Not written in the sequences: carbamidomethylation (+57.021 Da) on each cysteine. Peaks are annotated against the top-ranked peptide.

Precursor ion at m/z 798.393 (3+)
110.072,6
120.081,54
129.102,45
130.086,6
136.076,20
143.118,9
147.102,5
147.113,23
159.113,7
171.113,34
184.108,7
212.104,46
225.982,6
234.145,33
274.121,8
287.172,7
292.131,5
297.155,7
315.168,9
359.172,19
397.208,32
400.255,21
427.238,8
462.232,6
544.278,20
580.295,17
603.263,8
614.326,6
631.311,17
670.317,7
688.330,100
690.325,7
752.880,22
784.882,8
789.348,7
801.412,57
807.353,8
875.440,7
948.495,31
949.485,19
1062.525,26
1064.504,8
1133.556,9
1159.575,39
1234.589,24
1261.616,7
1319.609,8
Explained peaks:
147.113: y1 +K
234.145: y2 +S
397.208: y3 +Y
544.278: y4 +F
631.311: y5 +S
688.330: y6 +G
801.412: y7 +I
948.495: y8 +F
1062.525: y9 +N
1159.575: y10 +P
580.295: y10 2+
171.113: b2 +LG
315.168: b4 +SG
1133.556: b11
1234.589: b12 +T
129.102: y1-H2O
130.086: y1-NH3
670.317: y6-H2O
297.155: b4-H2O
614.326: b7-H2O
143.118: a2
287.172: a4
184.108: int PN-CO
212.104: int PN
292.131: int GSF
359.172: int PNF
462.232: int GFKE
120.081: F immonium
136.076: Y immonium
First choice: LGSGIGFKEEDTPNFIGSFYSK
Confidence: 99%
PTMs: none | Elemental formula: C110H161N25O35 | Monoisotopic mass: 2392.1587 Da | Explained intensity: 81% | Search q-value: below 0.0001 | Taxon: Solanum lycopersicum | Order not fixed by the main ion series: L1-G2, S3-G4, I5-D11

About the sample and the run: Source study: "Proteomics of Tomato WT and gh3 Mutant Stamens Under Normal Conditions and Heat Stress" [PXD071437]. Sampled organism(s): Solanum lycopersicum. Conditions of this sample: strain: Micro-Tom; material: stamens from 10 mm floral buds. Enzyme used for proteolysis: trypsin. Instrument = Q Exactive.